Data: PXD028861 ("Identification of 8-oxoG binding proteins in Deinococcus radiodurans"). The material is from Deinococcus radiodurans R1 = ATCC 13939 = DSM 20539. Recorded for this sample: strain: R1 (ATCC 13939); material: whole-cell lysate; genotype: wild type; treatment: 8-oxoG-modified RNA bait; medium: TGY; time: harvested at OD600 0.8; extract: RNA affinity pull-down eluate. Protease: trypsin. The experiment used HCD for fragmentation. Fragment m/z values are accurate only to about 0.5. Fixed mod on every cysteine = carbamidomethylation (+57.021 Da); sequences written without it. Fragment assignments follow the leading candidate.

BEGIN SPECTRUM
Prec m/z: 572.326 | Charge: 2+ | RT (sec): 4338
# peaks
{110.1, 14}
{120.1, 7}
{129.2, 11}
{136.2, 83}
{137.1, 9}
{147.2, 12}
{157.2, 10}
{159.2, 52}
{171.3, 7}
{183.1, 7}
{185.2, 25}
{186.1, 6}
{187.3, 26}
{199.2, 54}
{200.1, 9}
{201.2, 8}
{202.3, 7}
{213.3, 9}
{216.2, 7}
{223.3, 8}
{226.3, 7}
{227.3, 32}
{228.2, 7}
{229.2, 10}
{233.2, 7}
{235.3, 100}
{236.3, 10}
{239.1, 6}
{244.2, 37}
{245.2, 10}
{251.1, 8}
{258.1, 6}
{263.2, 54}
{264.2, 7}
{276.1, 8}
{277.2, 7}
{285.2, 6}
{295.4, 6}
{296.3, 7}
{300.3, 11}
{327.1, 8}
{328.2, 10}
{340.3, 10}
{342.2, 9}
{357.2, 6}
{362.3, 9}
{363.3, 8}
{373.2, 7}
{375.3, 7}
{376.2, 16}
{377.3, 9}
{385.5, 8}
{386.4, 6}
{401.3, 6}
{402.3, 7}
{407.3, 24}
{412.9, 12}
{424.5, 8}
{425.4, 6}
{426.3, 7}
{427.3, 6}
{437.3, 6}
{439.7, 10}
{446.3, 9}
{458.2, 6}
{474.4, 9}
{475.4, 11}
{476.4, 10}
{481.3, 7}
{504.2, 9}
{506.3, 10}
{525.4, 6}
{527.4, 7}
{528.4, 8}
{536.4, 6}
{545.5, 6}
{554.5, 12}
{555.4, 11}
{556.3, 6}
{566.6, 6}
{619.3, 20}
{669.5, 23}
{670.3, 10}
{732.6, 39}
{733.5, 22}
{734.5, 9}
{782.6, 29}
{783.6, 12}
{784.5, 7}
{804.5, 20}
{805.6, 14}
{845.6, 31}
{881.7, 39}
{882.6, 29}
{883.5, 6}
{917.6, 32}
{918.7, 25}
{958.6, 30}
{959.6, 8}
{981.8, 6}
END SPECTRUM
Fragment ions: {"147.2": "y1 +K", "244.2": "y2 +P", "407.3": "y3 +Y", "506.3": "y4 +V", "669.5": "y5 +Y", "782.6": "y6 +L", "881.7": "y7 +V", "263.2": "b2 +YV", "362.3": "b3 +V", "475.4": "b4 +L", "129.2": "y1-H2O", "226.3": "y2-H2O", "235.3": "a2", "670.3": "y5 isotope", "783.6": "y6 isotope"}
Top hit: YVVLYVYPK
Match confidence: 99%
Elemental formula: C59H86N10O13; Explained intensity: 26%; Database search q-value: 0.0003; Protein: thioredoxin-dependent peroxiredoxin (DR_0846, Q9RW23); Position in protein: 46-54; Species: Deinococcus radiodurans; Residues whose order the peaks leave open: Y1-V2